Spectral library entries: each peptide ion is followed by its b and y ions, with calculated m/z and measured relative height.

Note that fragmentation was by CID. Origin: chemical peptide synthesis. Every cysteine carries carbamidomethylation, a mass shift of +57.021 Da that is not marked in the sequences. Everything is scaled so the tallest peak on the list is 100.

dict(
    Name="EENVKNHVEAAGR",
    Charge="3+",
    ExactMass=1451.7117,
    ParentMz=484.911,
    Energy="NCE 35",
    peakList=[(175.1190, 2, "y1"), (232.1404, 2, "y2"), (259.0925, 5, "b2"), (301.6665, 9, "y6^2"), (303.1775, 6, "y3"), (370.1959, 6, "y7^2"), (373.1354, 2, "b3"), (374.2146, 26, "y4"), (426.2039, 28, "b7^2"), (427.2174, 14, "y8^2"), (472.2038, 9, "b4"), (475.7382, 26, "b8^2"), (491.2649, 9, "y9^2"), (503.2572, 100, "y5"), (540.2595, 14, "b9^2"), (575.7780, 1, "b10^2"), (597.8206, 25, "y11^2"), (600.2988, 2, "b5"), (602.3256, 22, "y6"), (611.2966, 2, "b11^2"), (639.8073, 2, "b12^2"), (662.3419, 2, "y12^2"), (851.4006, 11, "b7")]
)

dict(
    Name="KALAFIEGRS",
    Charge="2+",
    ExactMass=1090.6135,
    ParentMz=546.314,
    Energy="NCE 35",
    peakList=[(200.1394, 8, "b2"), (262.1510, 4, "y2"), (313.2234, 12, "b3"), (319.1725, 29, "y3"), (322.7101, 1, "b6^2"), (354.6874, 3, "y6^2"), (384.2605, 27, "b4"), (387.2314, 3, "b7^2"), (390.2060, 2, "y7^2"), (415.7422, 27, "b8^2"), (446.7480, 4, "y8^2"), (448.2150, 29, "y4"), (482.2665, 9, "y9^2"), (493.7927, 100, "b9^2"), (531.3289, 22, "b5"), (561.2991, 46, "y5"), (644.4130, 15, "b6"), (708.3675, 89, "y6"), (773.4556, 22, "b7"), (779.4046, 67, "y7"), (830.4771, 9, "b8"), (892.4887, 70, "y8"), (963.5258, 68, "y9"), (986.5782, 3, "b9")]
)

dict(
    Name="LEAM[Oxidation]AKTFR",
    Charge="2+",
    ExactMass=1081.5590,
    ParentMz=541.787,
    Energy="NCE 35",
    peakList=[(243.1339, 10, "b2"), (314.1711, 2, "b3"), (322.1874, 2, "y2"), (385.2049, 7, "y6^2"), (420.7234, 100, "y7^2"), (423.2350, 14, "y3"), (461.2065, 2, "b4"), (485.2448, 14, "y8^2"), (532.2436, 45, "b5"), (551.3300, 10, "y4"), (622.3671, 12, "y5"), (769.4025, 5, "y6"), (840.4396, 19, "y7")]
)

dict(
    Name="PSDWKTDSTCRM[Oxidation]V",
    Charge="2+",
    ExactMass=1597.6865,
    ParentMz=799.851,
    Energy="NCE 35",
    peakList=[(300.1190, 18, "b3"), (459.2036, 7, "b8^2"), (486.1983, 18, "b4"), (493.2075, 7, "y8^2"), (557.2550, 7, "y9^2"), (614.2933, 29, "b5"), (650.2947, 100, "y10^2"), (667.7933, 11, "b11^2"), (682.3011, 21, "y5"), (707.8081, 18, "y11^2"), (715.3409, 14, "b6"), (741.3110, 36, "b12^2"), (751.3242, 21, "y12^2"), (769.3331, 71, "y6"), (830.3679, 25, "b7"), (884.3600, 29, "y7"), (917.4000, 4, "b8"), (985.4077, 64, "y8"), (1113.5027, 25, "y9"), (1299.5820, 11, "y10")]
)

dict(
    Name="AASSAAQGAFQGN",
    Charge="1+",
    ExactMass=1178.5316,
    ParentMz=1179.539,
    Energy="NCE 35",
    peakList=[(459.2198, 3, "b6"), (465.2092, 7, "y4"), (587.2784, 16, "b7"), (593.2678, 20, "y6"), (644.2998, 8, "b8"), (715.3369, 38, "b9"), (721.3264, 39, "y7"), (792.3635, 41, "y8"), (862.4053, 51, "b10"), (863.4006, 17, "y9"), (950.4326, 16, "y10"), (990.4639, 100, "b11"), (1037.4647, 35, "y11"), (1047.4854, 68, "b12")]
)

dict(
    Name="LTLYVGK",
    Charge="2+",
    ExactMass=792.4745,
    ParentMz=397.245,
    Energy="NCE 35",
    peakList=[(204.1343, 2, "y2"), (215.1390, 41, "b2"), (290.1787, 2, "y5^2"), (303.2027, 3, "y3"), (466.2660, 16, "y4"), (491.2864, 2, "b4"), (579.3501, 100, "y5"), (590.3548, 1, "b5"), (680.3978, 18, "y6")]
)

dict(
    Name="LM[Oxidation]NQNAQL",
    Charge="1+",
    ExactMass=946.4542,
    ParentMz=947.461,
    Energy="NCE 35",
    peakList=[(375.1697, 3, "b3"), (445.2405, 2, "y4"), (503.2282, 19, "b4"), (573.2991, 7, "y5"), (617.2712, 26, "b5"), (687.3420, 34, "y6"), (688.3083, 71, "b6"), (816.3669, 100, "b7"), (834.3774, 5, "y7")]
)

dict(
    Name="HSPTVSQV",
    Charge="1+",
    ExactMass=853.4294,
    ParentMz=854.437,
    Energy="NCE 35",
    peakList=[(333.1768, 3, "y3"), (423.1987, 3, "b4"), (432.2453, 3, "y4"), (522.2671, 14, "b5"), (609.2991, 5, "b6"), (630.3457, 100, "y6"), (717.3777, 20, "y7"), (737.3577, 19, "b7")]
)

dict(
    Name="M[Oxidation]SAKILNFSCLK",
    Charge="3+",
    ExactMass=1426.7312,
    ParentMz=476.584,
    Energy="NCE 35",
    peakList=[(235.0747, 19, "b2"), (260.1969, 6, "y2"), (327.6676, 38, "y5^2"), (330.6911, 12, "b6^2"), (384.6891, 31, "y6^2"), (387.7126, 19, "b7^2"), (420.2275, 31, "y3"), (434.2068, 56, "b4"), (441.2311, 25, "y7^2"), (461.2468, 19, "b8^2"), (507.2596, 100, "y4"), (547.2908, 19, "b5"), (561.8206, 19, "y9^2"), (597.3392, 88, "y10^2"), (641.3201, 81, "b11^2"), (654.3279, 75, "y5"), (660.3749, 19, "b6"), (768.3709, 44, "y6"), (774.4178, 12, "b7")]
)

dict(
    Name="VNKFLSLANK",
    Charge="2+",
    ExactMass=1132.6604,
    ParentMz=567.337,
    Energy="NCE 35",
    peakList=[(214.1186, 8, "b2"), (261.1557, 8, "y2"), (332.1928, 10, "y3"), (342.2136, 11, "b3"), (445.2769, 10, "y4"), (460.7818, 54, "y8^2"), (489.2820, 27, "b4"), (494.2847, 4, "b9^2"), (517.8033, 48, "y9^2"), (532.3090, 48, "y5"), (602.3661, 20, "b5"), (645.3930, 60, "y6"), (689.3981, 6, "b6"), (792.4614, 100, "y7"), (802.4822, 6, "b7"), (873.5193, 7, "b8"), (920.5564, 25, "y8"), (987.5622, 6, "b9"), (1034.5994, 1, "y9")]
)